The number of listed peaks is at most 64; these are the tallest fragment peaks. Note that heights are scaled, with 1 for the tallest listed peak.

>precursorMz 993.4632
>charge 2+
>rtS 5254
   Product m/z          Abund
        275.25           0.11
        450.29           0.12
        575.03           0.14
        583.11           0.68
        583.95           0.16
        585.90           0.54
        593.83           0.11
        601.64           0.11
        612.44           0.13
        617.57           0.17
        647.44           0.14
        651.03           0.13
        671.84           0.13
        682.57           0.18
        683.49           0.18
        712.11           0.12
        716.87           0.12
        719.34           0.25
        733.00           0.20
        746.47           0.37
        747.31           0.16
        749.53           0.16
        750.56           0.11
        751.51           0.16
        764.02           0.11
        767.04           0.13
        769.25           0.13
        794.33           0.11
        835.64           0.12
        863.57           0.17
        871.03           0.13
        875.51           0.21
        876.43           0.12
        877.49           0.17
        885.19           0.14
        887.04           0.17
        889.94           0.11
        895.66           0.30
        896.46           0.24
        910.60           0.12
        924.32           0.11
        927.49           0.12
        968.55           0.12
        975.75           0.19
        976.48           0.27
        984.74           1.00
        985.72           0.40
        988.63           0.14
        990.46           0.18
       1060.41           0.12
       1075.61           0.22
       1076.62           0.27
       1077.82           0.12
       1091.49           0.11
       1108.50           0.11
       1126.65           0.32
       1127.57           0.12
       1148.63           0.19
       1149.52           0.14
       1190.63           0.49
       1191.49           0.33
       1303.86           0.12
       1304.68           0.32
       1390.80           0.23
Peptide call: DTYDTSIDSLEENLDKK, probability 99%
Chemical formula: C83H132N20O36
Bonds covered: 8 of 16
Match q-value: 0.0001
Order not fixed by the main ion series: D1-T5, E12-D15
What each peak is: y(2) at 275.25, y(6) at 746.47, y(7) at 875.51, y(8) at 988.63, y(9) at 1075.61, y(10) at 1190.63, y(11) at 1303.86, y(12) at 1390.80, precursor-H2O++ at 984.74, y(6) 13C at 747.31, y(7) 13C at 876.43, y(10) 13C at 1191.49

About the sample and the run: The sample derives from Homo sapiens. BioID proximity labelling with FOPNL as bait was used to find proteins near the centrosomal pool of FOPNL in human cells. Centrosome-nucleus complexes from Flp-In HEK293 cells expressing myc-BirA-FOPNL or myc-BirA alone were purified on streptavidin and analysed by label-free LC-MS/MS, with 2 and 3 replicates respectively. Peptides were produced with trypsin as the protease. Data were collected with CID fragmentation on Orbitrap Fusion. Fragments were measured at unit resolution, so match them within 0.5 m/z.